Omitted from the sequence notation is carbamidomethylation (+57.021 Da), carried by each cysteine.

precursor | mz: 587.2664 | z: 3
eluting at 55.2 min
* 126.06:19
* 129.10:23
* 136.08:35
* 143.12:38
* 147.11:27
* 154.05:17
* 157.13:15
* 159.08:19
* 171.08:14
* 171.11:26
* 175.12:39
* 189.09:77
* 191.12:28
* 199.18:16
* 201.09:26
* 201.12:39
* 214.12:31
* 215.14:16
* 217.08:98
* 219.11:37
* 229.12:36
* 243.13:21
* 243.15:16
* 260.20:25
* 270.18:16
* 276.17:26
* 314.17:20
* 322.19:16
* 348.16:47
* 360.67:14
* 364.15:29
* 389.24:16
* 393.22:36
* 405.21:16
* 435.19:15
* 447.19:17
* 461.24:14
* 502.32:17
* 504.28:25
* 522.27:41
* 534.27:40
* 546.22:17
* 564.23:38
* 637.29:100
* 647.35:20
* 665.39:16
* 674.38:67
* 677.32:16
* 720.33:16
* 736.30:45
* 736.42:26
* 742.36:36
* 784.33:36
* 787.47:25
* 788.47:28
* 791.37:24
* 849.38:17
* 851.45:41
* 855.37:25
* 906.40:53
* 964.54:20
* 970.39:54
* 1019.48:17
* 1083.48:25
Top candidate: SEFAEILDAM[Oxidation]DEAFR
Conf.: 0.99
Calculated mass: 1758.7771 Da
Mass error: +0.2 ppm
Bond coverage: 13 of 14
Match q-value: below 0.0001
Species: Cupriavidus necator
Fragment matches:
y1+ 175.12
a2+ 189.09
b2+ 217.08
AEI internal 314.17
y2+ 322.19
EFA internal 348.16
b3+ 364.15
y3+ 393.22
b4+ 435.19
LDAM[Oxidation] internal 447.19
FAEI internal 461.24
y4+ 522.27
b5-H2O+ 546.22
b5+ 564.23
y5+ 637.29
b6+ 677.32
y6-CH4SO+ 720.33
y6+ 784.33
y7-CH4SO+ 791.37
y7+ 855.37
y8-CH4SO+ 906.40
y8+ 970.39
y9-CH4SO+ 1019.48
y9+ 1083.48
Likely co-fragmented peptide: TPLSIDDVQLGLVETR/3 at m/z 585.99, with y2+ 276.17, y3+ 405.21, y4+ 504.28, y6+ 674.38, b7+ 742.36, y7+ 787.47

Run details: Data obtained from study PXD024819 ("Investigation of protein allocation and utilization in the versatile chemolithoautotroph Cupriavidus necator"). Sampled organism(s): Cupriavidus necator H16. Experimental condition: strain: H16 (DSM 428); genome: GCA_000009285.2; material: whole cells; setting: chemostat steady state; medium: minimal medium, ammonium limitation (fructose carbon source); dilution rate: 0.20 per hour. The digest was prepared with trypsin. The instrument was Q Exactive HF, and the fragmentation method was HCD.